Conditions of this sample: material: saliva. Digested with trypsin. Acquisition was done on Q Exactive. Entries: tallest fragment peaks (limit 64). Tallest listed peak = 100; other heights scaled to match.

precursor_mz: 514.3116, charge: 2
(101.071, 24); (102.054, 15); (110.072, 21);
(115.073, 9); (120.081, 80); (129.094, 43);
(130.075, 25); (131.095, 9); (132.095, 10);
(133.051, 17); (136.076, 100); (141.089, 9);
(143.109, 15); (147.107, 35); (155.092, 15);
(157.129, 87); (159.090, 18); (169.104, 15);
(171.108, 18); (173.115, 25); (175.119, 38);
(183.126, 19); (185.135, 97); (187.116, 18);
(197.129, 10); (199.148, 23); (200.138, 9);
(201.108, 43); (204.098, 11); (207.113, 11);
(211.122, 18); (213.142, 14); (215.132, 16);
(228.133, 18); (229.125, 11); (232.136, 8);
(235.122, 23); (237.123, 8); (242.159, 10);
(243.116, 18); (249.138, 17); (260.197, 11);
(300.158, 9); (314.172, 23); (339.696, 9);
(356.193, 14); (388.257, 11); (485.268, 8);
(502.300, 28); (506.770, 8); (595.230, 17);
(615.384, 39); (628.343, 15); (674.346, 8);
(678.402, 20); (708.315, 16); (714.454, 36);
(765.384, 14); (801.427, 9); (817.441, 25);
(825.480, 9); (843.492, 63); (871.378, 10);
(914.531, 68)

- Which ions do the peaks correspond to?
  - y2, 260.20
- y3, 388.26
- y4, 502.30
- y5, 615.38
- y6, 714.45
- y7, 843.49
- y8, 914.53
- b3, 314.17
- y7-H2O, 825.48
- imm(Q), 101.07
- imm(E), 102.05

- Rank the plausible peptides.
  IAEVLNQLK
Match confidence: 0.99
Alternative assignments: n/a

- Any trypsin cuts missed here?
  No missed cleavages.

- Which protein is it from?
  Desmoplakin (DSP, P15924), residues 719 to 727.

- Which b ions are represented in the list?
  b3.

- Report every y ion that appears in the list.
  y2, y3, y4, y5, y6, y7 and y8.